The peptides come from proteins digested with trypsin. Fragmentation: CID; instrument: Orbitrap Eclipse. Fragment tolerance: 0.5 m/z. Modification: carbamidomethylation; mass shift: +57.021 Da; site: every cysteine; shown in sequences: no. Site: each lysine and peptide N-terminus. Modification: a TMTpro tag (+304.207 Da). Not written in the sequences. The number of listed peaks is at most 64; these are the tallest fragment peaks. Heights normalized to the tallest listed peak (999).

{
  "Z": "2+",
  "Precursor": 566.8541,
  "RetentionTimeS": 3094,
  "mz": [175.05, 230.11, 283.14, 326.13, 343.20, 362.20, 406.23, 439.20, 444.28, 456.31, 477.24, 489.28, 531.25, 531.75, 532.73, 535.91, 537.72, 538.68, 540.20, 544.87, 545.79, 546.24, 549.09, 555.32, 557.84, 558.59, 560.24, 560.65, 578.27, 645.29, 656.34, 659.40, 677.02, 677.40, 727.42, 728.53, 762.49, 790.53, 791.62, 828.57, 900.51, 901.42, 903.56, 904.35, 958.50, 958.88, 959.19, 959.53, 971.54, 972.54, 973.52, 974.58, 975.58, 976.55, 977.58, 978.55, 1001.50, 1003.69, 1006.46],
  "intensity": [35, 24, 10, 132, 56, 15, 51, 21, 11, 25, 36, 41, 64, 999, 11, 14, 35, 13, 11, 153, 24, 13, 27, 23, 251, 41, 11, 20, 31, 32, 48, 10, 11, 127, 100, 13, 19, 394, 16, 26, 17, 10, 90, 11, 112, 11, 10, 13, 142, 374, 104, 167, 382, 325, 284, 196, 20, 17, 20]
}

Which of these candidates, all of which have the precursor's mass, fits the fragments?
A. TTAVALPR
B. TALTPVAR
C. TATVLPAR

C, namely TATVLPAR.

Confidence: 0.99
Matched peaks:
- 175.05: y1
- 343.20: y3
- 456.31: y4
- 555.32: y5
- 656.34: y6
- 727.42: y7
- 406.23: b1
- 477.24: b2
- 578.27: b3
- 677.40: b4
- 790.53: b5
- 958.50: b7
- 326.13: y3-17
- 439.20: y4-17
- 557.84: precursor-18^2+
- 728.53: y7 13C
- 791.62: b5 13C